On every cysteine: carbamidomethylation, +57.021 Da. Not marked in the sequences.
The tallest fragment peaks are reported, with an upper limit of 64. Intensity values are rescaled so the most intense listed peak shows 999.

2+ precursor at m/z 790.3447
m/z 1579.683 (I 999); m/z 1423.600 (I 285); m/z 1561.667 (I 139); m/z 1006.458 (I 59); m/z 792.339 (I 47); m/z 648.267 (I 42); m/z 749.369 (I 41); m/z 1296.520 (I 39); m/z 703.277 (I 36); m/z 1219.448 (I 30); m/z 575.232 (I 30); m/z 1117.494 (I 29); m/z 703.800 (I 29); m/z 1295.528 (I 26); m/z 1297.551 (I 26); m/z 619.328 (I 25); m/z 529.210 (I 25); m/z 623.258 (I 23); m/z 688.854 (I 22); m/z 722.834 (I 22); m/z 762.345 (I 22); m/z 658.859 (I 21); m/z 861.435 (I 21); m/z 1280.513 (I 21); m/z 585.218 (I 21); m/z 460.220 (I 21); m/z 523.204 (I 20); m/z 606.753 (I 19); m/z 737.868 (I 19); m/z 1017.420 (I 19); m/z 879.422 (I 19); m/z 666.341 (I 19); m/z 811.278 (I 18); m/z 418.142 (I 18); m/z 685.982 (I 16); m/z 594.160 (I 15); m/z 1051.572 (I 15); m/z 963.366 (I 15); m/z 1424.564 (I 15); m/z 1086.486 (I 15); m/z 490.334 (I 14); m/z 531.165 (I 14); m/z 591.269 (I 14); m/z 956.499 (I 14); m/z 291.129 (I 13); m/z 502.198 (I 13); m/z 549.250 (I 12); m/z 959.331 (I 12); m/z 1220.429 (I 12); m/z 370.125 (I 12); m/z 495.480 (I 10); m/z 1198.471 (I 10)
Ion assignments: 418.142 internal QCE, 619.328 y4, 648.267 y9++, 703.277 b6, 1006.458 y7, 1117.494 y8-H2O, 1219.448 b10, 1295.528 y9, 1423.600 y10, 1579.683 precursor
Assignment: GVQCEEEEEEK(+86.04)K
Probability: 55%
Lower-ranked matches: GVQCEEEEEEKK(+86.04), 35%
From protein: Gephyrin (Gphn, Q8BUV3)
Neutral mass: 1578.675 Da

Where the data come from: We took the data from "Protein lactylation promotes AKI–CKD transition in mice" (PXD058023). The origin of the sample is Mus musculus. Recorded for this sample: material: kidney. Enzyme: trypsin. Acquired on timsTOF Pro. Note that fragments of known charge are reported as if singly charged.